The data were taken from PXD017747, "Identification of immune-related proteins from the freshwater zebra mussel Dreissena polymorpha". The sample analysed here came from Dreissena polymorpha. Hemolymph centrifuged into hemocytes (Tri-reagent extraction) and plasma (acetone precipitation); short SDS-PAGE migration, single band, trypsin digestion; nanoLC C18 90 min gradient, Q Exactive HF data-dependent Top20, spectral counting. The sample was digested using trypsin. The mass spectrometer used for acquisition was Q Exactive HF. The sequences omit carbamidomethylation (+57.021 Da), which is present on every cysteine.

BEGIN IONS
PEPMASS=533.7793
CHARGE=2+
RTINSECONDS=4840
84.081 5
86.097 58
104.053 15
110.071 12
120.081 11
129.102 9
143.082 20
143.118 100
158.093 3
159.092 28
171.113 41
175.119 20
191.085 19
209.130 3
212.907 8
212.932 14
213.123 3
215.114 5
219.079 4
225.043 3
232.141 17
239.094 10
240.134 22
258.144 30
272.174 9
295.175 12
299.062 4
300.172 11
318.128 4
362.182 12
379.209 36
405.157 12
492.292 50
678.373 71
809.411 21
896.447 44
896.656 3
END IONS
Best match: GLSMWLFGR
ID confidence: 99%
PTMs: none; Chemical formula: C50H75N13O11S; Intensity explained: 86%; Backbone bonds with an ion: 7 of 8; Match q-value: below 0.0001; Taxon: Dreissena polymorpha; Neutral mass: 1065.544 Da; Order not shown by the fragments: G1-L2
Annotated peaks: imm L/I = 86.097, imm M = 104.053, imm F = 120.081, a2 = 143.118, y1-NH3 = 158.093, imm W = 159.092, b2 = 171.113, y1 = 175.119, int SM-CO = 191.085, y2-NH3 = 215.114, int SM = 219.079, y2 = 232.141, b3-H2O = 240.134, b3 = 258.144, int WL-CO = 272.174, int WL = 300.172, int MW = 318.128, y3-NH3 = 362.182, y3 = 379.209, int SMW = 405.157, y4 = 492.292, y5 = 678.373, y6 = 809.411, y7 = 896.447